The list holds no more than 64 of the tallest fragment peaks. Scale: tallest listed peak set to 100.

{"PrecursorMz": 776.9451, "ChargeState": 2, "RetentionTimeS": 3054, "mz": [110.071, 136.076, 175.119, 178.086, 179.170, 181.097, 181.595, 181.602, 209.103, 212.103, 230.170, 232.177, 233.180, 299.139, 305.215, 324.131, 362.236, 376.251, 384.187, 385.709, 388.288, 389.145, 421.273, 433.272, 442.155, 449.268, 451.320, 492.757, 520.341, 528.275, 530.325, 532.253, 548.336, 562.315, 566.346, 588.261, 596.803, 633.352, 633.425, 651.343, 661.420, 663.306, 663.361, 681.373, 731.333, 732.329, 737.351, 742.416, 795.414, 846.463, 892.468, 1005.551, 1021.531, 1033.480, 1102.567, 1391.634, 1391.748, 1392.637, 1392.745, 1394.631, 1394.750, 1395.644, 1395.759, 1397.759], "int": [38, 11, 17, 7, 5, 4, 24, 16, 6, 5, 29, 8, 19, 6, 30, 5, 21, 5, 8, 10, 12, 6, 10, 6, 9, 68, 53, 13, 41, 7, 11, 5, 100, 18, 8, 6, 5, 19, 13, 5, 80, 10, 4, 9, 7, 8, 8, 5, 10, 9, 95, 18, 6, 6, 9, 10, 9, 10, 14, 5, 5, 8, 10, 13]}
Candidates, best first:
1) [TMTpro]-GSVLPNS[Formyl]DK[TMTpro] | good, 90%
Mods: a TMTpro tag on the N-terminus, formylation on S7 and a TMTpro tag on K9
Monoisotopic mass: 1551.8754 Da
Matched intensity: 56%
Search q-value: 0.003
Protein match: Sterol carrier protein 2 (Scp2, P32020)
Position in protein: 483-491
Measured neutral mass: 1551.876 Da
Peak annotations:
mz,ion
548.336,b3
892.468,y5
661.420,b4
449.268,b2
451.320,y1
520.341,a3
305.215,whole tag
362.236,b1
1005.551,y6
633.425,a4
530.325,b3-H2O
795.414,y4
421.273,a2
681.373,y3
1102.567,b8
442.155,int(PNS[Formyl]D)
566.346,y2
212.103,int(PN)
663.361,y3-H2O

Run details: Species sampled: Mus musculus. Recorded for this sample: material: liver; mixed channels: liver from 8 mouse strains (129S1/SvImJ, A/J, C57BL/6J, CAST/EiJ, NOD/ShiLtJ, NZO/HlLtJ, PWK/PhJ, WSB/EiJ). Protease used: trypsin. Spectra from Orbitrap Eclipse, fragmentation method HCD.